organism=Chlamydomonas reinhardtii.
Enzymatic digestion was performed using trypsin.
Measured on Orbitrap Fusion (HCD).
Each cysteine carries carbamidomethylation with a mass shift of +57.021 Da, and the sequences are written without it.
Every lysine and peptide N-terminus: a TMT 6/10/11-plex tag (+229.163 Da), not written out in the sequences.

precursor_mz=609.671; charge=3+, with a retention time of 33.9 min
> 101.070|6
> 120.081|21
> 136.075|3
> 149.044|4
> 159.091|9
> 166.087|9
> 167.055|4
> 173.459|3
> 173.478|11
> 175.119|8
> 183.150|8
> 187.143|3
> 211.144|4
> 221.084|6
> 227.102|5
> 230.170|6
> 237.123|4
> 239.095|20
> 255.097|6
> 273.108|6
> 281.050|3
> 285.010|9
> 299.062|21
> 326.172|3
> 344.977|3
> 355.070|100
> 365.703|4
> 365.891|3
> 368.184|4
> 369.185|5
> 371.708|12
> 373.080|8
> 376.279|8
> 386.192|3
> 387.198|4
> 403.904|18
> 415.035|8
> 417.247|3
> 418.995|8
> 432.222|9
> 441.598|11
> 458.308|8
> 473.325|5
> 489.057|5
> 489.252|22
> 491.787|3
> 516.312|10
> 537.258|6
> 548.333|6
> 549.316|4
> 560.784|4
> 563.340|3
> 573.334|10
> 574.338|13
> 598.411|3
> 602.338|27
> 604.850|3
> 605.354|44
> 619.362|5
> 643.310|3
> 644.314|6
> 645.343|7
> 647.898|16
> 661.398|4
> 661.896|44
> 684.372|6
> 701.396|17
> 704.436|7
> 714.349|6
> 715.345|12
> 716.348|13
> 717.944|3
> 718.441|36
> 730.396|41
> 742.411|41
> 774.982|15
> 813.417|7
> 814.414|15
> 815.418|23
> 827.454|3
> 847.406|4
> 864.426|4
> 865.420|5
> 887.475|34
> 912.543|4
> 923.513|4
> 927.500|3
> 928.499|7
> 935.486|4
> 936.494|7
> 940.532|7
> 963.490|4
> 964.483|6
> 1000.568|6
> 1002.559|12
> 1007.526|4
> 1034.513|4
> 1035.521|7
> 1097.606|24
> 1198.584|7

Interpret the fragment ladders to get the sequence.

Given a precursor m/z of 609.671 and a charge of 3+, the neutral mass equals 1825.991 Da.

Reading the y ions from the C-terminus, with water plus a proton (19.018) as the start:
y1 175.119: +156.101 = R
y? 458.308: +283.189 = residues left unassigned
y? 573.334: +115.026 = D
y? 701.396: +128.062 = Q
y? 887.475: +186.079 = W
y? 1000.568: +113.093 = L/I
y? 1097.606: +97.038 = P
Subtracting the last y ion from MH+: 729.39 = residues left unassigned

With a proton (1.007) as the starting point, the b ladder from the N-terminus reads:
b2 432.222: +431.215 = tentatively D + S, after taking off the terminal +229.16, order unknown
b3 489.252: +57.030 = G
b4 602.338: +113.086 = L/I
b5 730.396: +128.058 = Q
b6 827.454: +97.058 = P
b7 940.532: +113.078 = L/I

Combined: <431.215>GLQPLWQD<283.189>R. These steps give only the mass of each gap. L is written for L/I.

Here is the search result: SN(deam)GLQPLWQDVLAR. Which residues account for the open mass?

431.215 = (tmt)-SN(deam) (calculated 431.222)
283.189 = VLA (calculated 283.190)
The peptide's calculated mass is 1825.989 Da.

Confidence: 98%
Fragment matches: 730.396 [b5]; 887.475 [y7]; 602.338 [b4]; 1097.606 [y9]; 489.252 [b3]; 701.396 [y6]; 574.338 [a4]; 573.334 [y5]; 432.222 [b2]; 159.091 [Imm-W]; 175.119 [y1]; 458.308 [y4]; 940.532 [b7]; 684.372 [y6-NH3]; 1000.568 [y8]; 230.170 [intact tag]; 101.070 [Imm-Q]; 923.513 [b7-NH3]; 912.543 [a7]; 549.316 [y9^2]; 491.787 [y8-H2O^2]; 827.454 [b6]